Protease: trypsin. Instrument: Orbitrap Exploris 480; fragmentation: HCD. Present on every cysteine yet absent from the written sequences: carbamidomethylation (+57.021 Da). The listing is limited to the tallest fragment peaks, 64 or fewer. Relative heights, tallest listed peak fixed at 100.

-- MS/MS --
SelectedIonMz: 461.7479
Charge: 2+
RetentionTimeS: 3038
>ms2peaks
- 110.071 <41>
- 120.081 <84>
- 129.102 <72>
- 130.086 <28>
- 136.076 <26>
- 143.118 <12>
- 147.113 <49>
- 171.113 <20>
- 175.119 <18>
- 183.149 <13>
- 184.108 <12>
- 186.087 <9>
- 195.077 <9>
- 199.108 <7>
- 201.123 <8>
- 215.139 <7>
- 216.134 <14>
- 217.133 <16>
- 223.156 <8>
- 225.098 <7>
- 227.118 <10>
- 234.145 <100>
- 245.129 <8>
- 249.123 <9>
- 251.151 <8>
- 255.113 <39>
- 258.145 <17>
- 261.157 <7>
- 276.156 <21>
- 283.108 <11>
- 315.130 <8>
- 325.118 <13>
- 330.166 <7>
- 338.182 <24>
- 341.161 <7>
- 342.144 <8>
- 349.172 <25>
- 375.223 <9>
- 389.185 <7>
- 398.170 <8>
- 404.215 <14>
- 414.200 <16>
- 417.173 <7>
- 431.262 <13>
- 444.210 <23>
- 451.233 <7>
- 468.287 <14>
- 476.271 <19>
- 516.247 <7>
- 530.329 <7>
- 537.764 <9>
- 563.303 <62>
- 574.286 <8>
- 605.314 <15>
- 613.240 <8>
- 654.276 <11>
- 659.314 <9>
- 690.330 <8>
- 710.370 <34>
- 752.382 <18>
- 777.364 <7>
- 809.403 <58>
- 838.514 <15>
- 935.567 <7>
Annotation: y1+ at 147.113, y2+ at 276.156, y3+ at 375.223, y4+ at 476.271, y5+ at 605.314, y6+ at 752.382, y7+ at 809.403, b2+ at 171.113, y1-H2O+ at 129.102, y1-NH3+ at 130.086, y2-H2O+ at 258.145, a2+ at 143.118, int ETV at 330.166, immonium F at 120.081
Top candidate: LGFETVEK - 0.99
Monoisotopic mass: 921.4807 Da
Precursor error: +0.5 ppm
Share of listed intensity explained: 36%
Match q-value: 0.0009
Neutral mass: 921.481 Da
Stretches of unproven order: none